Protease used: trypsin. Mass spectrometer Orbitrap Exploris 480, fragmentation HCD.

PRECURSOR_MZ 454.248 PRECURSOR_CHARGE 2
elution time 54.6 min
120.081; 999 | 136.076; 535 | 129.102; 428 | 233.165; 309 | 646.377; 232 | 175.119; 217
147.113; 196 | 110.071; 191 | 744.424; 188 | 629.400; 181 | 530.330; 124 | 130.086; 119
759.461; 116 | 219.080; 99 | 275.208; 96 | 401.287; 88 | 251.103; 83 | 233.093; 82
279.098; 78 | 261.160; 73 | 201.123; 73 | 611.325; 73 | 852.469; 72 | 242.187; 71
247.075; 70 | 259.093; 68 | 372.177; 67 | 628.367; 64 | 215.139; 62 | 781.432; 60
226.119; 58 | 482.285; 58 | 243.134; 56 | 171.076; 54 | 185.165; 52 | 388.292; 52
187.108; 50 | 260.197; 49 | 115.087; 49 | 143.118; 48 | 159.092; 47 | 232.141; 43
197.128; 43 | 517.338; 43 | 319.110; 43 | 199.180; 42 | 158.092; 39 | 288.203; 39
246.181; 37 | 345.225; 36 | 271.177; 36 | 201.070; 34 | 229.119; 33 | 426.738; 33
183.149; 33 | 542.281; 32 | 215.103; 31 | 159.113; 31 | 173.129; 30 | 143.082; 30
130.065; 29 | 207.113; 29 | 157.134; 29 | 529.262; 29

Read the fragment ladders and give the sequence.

Precursor: m/z 454.248; charge: 2+; neutral mass: 906.481 Da.

y ions, from the C-terminus, starting at water plus a proton (19.018):
y1 175.119: +156.101 = R
y2 288.203: +113.084 = L/I
y3 401.287: +113.084 = L/I
y4 530.330: +129.043 = E
y5 629.400: +99.070 = V
y6 744.424: +115.024 = D
Mass difference, last y ion to MH+: 163.06 = Y

Record: peptide YDVEIIR, matched; mass 906.481 Da, calculated. These steps cannot tell L from I.

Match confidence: 0.99
Annotation: 136.076 immonium Y, 158.092 y1-NH3, 175.119 y1, 251.103 a2, 271.177 y2-NH3, 279.098 b2, 288.203 y2, 401.287 y3, 530.330 y4, 629.400 y5, 744.424 y6